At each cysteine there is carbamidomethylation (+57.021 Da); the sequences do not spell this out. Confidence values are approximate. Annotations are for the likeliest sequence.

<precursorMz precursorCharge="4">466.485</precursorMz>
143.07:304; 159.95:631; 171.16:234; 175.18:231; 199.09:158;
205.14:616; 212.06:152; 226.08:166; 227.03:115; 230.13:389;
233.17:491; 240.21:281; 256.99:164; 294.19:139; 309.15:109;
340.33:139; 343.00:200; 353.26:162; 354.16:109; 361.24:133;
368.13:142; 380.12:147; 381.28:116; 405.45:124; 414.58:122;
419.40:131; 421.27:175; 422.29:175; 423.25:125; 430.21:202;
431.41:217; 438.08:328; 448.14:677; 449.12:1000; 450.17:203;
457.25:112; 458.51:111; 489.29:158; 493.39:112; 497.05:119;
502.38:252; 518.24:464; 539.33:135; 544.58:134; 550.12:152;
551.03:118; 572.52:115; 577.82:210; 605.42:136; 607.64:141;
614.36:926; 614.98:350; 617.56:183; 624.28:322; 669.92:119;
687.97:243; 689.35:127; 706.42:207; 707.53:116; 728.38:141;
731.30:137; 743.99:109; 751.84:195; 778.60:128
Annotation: y2 +FK (294.19), y3 +H (431.41), y4 +S (518.24), y6 +FL (778.60), y8++ +PK (502.38), y10++ +EN (624.28), y11++ +Q (687.97), b2 +MT (233.17), b3 +Q (361.24), b4 +Q (489.29), b6-H2O (728.38), a2 (205.14)
Putative IDs: {"MTQQQENPKFLSHFK": "almost certain"}
Formula: C83H127N23O24S; Calculated monoisotopic mass: 1861.9145 Da; Share of listed intensity explained: 23%; Bond coverage: 9 of 14; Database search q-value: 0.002; Source protein: Protein flightless-1 homolog (Flii, Q9JJ28); Location: 1023-1037; Observed mass: 1861.911 Da

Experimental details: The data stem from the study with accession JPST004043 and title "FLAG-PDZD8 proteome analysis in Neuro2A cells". Organism of origin: Mus musculus. The sample: strain: Neuro2A; material: anti-FLAG immunoprecipitate from whole cell extract; extract: anti-FLAG affinity purification, SDS-PAGE. Cleaved with trypsin. For these measurements the instrument was LTQ Orbitrap. Fragment tolerance: 0.5 m/z.